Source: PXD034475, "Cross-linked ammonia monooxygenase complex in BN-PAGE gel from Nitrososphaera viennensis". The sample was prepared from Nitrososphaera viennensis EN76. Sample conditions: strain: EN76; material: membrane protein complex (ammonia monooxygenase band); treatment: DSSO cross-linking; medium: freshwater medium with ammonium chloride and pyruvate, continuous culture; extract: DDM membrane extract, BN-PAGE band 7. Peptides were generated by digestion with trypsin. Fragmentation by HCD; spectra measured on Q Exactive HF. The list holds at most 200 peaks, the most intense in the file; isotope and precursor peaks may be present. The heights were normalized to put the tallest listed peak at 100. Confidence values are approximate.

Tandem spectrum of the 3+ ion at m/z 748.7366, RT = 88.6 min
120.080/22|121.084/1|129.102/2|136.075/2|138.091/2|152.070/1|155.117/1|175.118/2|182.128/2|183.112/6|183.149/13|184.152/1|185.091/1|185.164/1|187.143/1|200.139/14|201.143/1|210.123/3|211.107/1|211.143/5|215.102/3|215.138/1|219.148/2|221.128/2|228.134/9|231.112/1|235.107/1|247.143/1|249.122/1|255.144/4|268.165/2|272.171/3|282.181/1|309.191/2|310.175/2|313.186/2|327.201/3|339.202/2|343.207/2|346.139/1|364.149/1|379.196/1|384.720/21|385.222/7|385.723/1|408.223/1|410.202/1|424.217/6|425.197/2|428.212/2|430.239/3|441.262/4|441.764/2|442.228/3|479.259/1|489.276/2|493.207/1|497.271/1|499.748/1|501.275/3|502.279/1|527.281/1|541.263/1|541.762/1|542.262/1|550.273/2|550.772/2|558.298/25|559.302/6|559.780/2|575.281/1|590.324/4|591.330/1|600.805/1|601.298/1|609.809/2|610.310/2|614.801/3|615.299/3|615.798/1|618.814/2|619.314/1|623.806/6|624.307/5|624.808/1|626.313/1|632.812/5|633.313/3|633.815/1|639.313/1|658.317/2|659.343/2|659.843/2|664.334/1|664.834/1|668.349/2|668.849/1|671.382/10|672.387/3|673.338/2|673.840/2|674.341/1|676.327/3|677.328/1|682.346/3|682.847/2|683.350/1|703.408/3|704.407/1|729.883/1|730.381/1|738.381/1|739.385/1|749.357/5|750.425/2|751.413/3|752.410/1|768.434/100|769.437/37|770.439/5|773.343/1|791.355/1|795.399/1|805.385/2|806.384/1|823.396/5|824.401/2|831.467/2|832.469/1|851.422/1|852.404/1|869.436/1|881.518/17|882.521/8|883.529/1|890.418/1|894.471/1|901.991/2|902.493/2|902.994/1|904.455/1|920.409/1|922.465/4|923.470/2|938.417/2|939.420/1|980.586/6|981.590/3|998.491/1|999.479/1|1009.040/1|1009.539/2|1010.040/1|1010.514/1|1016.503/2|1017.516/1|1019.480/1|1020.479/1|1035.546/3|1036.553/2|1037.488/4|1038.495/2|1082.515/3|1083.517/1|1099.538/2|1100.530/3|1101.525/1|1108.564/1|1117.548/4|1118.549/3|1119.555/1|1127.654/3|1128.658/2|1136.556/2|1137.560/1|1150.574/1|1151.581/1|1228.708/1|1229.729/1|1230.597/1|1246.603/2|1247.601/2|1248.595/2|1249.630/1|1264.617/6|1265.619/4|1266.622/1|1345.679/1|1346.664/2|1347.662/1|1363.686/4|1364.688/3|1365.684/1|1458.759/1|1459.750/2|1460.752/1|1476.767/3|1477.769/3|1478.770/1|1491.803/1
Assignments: y1 +R 175.12, y2 +P 272.17, y3 +A 343.21, y4 +S 430.24, y5 +A 501.28, y6 +G 558.30, y7 +I 671.38, y8 +P 768.43, y8++ 384.72, y9 +L 881.52, y9++ 441.26, y10 +V 980.59, y11 +F 1127.65, y12 +T 1228.71, y17++ 901.99, y19++ +VD 1009.04, b2 +QV 228.13, b3 +V 327.20, b4 +D 442.23, b6 +PS 626.31, b8 +KD 869.44, b9 +F 1016.50, b10 +T 1117.55, b11 +F 1264.62, b11++ 632.81, b12 +V 1363.69, b12++ 682.35, b13 +L 1476.77, b20++ 1035.55, y2-NH3 255.14, y8-H2O 750.43, y8-NH3 751.41, b2-H2O 210.12, b2-NH3 211.11, b3-H2O 309.19, b3-NH3 310.18, b4-H2O 424.22, b4-NH3 425.20, b8-H2O 851.42, b8-NH3 852.40, b9-H2O 998.49, b9-NH3 999.48, b9-H2O++ 499.75, b10-H2O 1099.54, b10-NH3 1100.53, b10-H2O++ 550.27, b11-H2O 1246.60, b11-NH3 1247.60, b11-H2O++ 623.81, b12-H2O 1345.68, b12-NH3 1346.66, b12-H2O++ 673.34, b13-H2O 1458.76, b13-NH3 1459.75, b13-H2O++ 729.88, a2 200.14, int(LP-CO) 183.15, int(PS) 185.09, int(LP) 211.14, int(VD) 215.10, int(FV-CO) 219.15, int(FT-CO) 221.13, int(FT-H2O) 231.11, int(FV) 247.14, int(FT) 249.12, int(PIG) 268.17, int(PSK) 313.19, int(PIGA) 339.20, int(DFT-H2O) 346.14, int(DFT) 364.15, int(DPSK) 428.21, int(PIGASA) 497.27, int(PSKDF) 575.28, int(PSKDFT) 676.33, imm F 120.08, imm F M+1 121.08, int(LP-CO) M+1 184.15, a2 M+1 201.14, y8++ M+1 385.22, y8++ M+2 385.72, y9++ M+1 441.76, y5 M+1 502.28, b10-H2O++ M+1 550.77, y6 M+1 559.30, b11-H2O++ M+1 624.31, b11-H2O++ M+2 624.81, b11++ M+1 633.31, b11++ M+2 633.82, y7 M+1 672.39, b12-H2O++ M+1 673.84, b12-H2O++ M+2 674.34, int(PSKDFT) M+1 677.33, b12++ M+1 682.85, b12++ M+2 683.35, b13-H2O++ M+1 730.38, y8-NH3 M+1 752.41, y8 M+1 769.44, y8 M+2 770.44, y9 M+1 882.52, y9 M+2 883.53, y17++ M+1 902.49, y17++ M+2 902.99, y10 M+1 981.59, y19++ M+1 1009.54, y19++ M+2 1010.04, b10-NH3 M+1 1101.53, b10 M+1 1118.55, b10 M+2 1119.56, y11 M+1 1128.66, b11-NH3 M+1 1248.60, b11 M+1 1265.62, b11 M+2 1266.62, b12-NH3 M+1 1347.66, b12 M+1 1364.69, b12 M+2 1365.68, b13-NH3 M+1 1460.75, b13 M+1 1477.77, b13 M+2 1478.77
Possible peptides:
1. QVVDPSKDFTFVLPIGASAPR	confident, 99%
Elemental formula: C103H162N26O30
Theoretical neutral mass: 2243.1950 Da
Precursor error: -3.1 ppm
Cleavages seen: 17 of 20
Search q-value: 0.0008
From protein: Uncharacterized protein (NVIE_016740, A0A060HS03)
Location: 1068-1088
Organism: Nitrososphaera viennensis
Observed mass: 2243.188 Da
Order not shown by the fragments: Q1-V2, P5-S6, K7-D8